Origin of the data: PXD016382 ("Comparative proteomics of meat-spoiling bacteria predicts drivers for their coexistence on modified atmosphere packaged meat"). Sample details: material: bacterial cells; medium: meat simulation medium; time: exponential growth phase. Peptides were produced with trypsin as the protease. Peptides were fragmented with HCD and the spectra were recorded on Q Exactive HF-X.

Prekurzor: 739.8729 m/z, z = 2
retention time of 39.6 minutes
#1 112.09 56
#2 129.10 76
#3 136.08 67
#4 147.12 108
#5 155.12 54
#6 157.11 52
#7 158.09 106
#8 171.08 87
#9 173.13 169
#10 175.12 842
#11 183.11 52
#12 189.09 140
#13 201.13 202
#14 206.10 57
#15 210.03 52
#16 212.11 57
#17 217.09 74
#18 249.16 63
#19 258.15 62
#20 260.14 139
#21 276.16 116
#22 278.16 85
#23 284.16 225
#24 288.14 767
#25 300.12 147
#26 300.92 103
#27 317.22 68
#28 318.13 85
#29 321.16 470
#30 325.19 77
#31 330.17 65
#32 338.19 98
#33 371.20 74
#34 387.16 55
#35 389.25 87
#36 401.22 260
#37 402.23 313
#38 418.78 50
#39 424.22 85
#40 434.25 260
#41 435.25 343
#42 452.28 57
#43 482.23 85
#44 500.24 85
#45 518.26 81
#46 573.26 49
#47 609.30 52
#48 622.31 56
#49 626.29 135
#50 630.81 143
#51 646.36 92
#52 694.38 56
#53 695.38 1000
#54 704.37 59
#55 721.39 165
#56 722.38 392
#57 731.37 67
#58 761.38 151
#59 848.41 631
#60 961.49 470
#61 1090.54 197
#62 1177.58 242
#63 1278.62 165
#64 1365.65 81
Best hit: LSTSELSDQEIEK
Chance of being right: 0.99
PTMs: none
Formula: C61H103N15O27
Monoisotopic mass: 1477.7148 Da
Share of listed intensity explained: 33%
Cleavages seen: 9 of 12
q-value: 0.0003
Observed mass: 1477.731 Da
Order taken from the database: D8-I11
Annotation: 147.12 is y1; 276.16 is y2; 761.38 is y6; 848.41 is y7; 961.49 is y8; 1090.54 is y9; 1177.58 is y10; 1278.62 is y11; 1365.65 is y12; 201.13 is b2; 129.10 is y1-H2O; 258.15 is y2-H2O; 630.81 is y11-H2O++; 183.11 is b2-H2O; 284.16 is b3-H2O; 371.20 is b4-H2O; 500.24 is b5-H2O; 173.13 is a2; 300.12 is internal-TSE-H2O; 318.13 is internal-TSE; 330.17 is internal-SEL